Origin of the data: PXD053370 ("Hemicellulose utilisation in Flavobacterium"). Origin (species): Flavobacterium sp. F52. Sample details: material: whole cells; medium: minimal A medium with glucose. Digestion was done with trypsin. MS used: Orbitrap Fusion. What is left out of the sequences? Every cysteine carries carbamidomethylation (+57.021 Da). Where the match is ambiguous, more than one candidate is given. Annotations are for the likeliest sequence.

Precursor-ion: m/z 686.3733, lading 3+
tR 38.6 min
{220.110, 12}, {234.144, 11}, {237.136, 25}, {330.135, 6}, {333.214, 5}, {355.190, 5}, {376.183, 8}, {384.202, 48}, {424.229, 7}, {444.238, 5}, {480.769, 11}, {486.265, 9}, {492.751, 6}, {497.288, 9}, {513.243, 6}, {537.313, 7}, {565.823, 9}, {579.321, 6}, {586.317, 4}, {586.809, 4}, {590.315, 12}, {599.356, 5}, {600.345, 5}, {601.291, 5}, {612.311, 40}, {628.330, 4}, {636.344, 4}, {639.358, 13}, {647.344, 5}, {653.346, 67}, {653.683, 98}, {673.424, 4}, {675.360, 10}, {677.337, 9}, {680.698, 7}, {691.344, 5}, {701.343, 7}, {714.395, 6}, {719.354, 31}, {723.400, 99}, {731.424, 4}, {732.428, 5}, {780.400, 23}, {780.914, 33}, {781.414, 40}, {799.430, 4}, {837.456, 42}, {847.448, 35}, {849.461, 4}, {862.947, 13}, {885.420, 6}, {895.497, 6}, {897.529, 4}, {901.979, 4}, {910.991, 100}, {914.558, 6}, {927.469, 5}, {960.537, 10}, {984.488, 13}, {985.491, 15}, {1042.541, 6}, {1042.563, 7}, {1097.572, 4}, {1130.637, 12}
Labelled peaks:
234.14,y2
333.21,y3
590.32,y5
719.35,y6
847.45,y7
424.23,y7^2
960.54,y8
480.77,y8^2
537.31,y9^2
1130.64,y10
565.82,y10^2
639.36,y11^2
723.40,y13^2
780.91,y14^2
837.46,y15^2
910.99,y16^2
653.35,y17^3
237.14,b2
384.20,b3
497.29,b4
612.31,b5
355.19,b6^2
780.40,b7
927.47,b8
984.49,b9
492.75,b9^2
1097.57,b10
862.95,b15^2
444.24,y4-NH3
701.34,y6-H2O
714.40,y13-H2O^2
901.98,y16-H2O^2
680.70,parent-NH3^3
376.18,internal FID
513.24,internal HFID
599.36,internal PAFGLL
653.68,y17^3 13C
781.41,y14^2 13C
985.49,b9 13C
Likeliest peptide: VHFIDPAFGLLKEEQVSK [confident]
Modified residues: none | Chemical formula: C96H149N23O27 | Share of listed intensity explained: 86% | Bonds covered: 15 of 17 | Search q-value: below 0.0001 | Precursor neutral mass: 2056.098 Da | Residues the ladder does not order: E14-Q15, S17-K18